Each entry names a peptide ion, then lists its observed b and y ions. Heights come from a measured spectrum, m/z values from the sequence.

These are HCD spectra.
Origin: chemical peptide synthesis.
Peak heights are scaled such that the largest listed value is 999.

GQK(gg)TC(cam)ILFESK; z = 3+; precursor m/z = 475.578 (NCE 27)
147.113: 170 [y1], 186.087: 90 [b2], 234.145: 440 [y2], 312.174: 90 [y5++], 363.187: 370 [y3]
401.697: 40 [b6++], 428.225: 70 [b3], 510.256: 929 [y4], 529.273: 70 [b4], 620.324: 150 [y9++]
623.340: 999 [y5], 689.304: 380 [b5], 736.424: 250 [y6], 802.388: 270 [b6], 896.455: 70 [y7]

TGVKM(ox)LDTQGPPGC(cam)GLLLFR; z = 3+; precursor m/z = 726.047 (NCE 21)
175.119: 48 [y1], 322.187: 108 [y2], 431.721: 36 [b8++], 435.271: 84 [y3], 495.750: 84 [b9++]
516.787: 24 [y9++], 524.261: 217 [b10++], 548.355: 60 [y4], 565.313: 999 [y10++], 572.787: 144 [b11++]
593.824: 566 [y11++], 621.313: 24 [b12++], 646.359: 48 [b6], 649.824: 36 [b13++], 657.853: 60 [y12++]
661.440: 12 [y5], 708.377: 60 [y13++], 718.461: 108 [y6], 729.839: 60 [b14++], 761.386: 60 [b7]
814.892: 36 [b16++], 862.434: 72 [b8], 871.434: 48 [b17++], 878.492: 48 [y7], 927.976: 36 [b18++]
935.513: 72 [y8], 959.997: 12 [y17++], 990.492: 205 [b9], 1032.566: 325 [y9], 1047.514: 301 [b10]
1129.619: 132 [y10], 1186.640: 120 [y11]

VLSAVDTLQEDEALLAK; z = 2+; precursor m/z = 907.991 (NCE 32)
147.113: 160 [y1], 213.160: 729 [b2], 218.150: 360 [y2], 300.192: 380 [b3], 331.234: 400 [y3]
371.229: 460 [b4], 444.318: 270 [y4], 470.297: 140 [b5], 515.355: 250 [y5], 585.324: 60 [b6]
644.398: 240 [y6], 759.425: 240 [y7], 888.467: 450 [y8], 1016.526: 659 [y9], 1129.610: 460 [y10]
1230.658: 400 [y11], 1345.685: 999 [y12], 1444.753: 330 [y13], 1515.790: 100 [y14], 1602.822: 280 [y15]

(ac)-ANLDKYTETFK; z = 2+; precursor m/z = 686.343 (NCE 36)
147.113: 549 [y1], 228.098: 999 [b2], 294.181: 460 [y2], 341.182: 200 [b3], 395.229: 290 [y3]
456.209: 100 [b4], 458.742: 90 [y7++], 516.256: 110 [y8++], 524.271: 150 [y4], 572.798: 80 [y9++]
584.304: 20 [b5], 625.319: 330 [y5], 629.819: 70 [y10++], 747.367: 100 [b6], 788.383: 440 [y6]
848.415: 40 [b7], 916.477: 220 [y7], 977.457: 40 [b8], 1031.504: 410 [y8], 1078.505: 20 [b9]
1144.589: 90 [y9], 1258.631: 10 [y10]

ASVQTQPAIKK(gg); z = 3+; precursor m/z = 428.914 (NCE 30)
131.081: 120 [y1++], 159.076: 110 [b2], 251.671: 10 [y3++], 258.145: 20 [b3], 335.716: 330 [y5++]
386.203: 80 [b4], 389.251: 390 [y2], 487.251: 70 [b5], 502.335: 340 [y3], 514.298: 10 [y8++]
573.372: 180 [y4], 615.310: 70 [b6], 670.425: 999 [y5], 798.483: 10 [y6], 899.531: 70 [y7]